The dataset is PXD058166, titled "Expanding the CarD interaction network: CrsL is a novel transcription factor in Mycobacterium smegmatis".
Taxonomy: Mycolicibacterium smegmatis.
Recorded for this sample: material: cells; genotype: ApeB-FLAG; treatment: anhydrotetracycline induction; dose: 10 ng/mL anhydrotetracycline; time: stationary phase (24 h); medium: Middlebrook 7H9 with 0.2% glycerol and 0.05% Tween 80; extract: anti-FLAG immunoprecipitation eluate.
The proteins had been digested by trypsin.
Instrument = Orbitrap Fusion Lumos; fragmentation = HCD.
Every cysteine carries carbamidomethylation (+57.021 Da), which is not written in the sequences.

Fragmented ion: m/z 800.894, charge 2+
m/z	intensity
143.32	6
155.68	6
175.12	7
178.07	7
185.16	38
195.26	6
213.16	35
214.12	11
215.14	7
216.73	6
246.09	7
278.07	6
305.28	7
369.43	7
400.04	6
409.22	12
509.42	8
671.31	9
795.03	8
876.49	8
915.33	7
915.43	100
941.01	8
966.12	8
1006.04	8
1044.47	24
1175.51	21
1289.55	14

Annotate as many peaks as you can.
y7+ (915.43), a2+ (185.16), b2+ (213.16), y8+ (1044.47), y9+ (1175.51), y10+ (1289.55), y3+ (409.22), VN internal (214.12), y5+ (671.31), NM internal (246.09), y1+ (175.12)

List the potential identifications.
LVVNMEPFFDAYR
ID confidence: 99%

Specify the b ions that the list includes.
b2.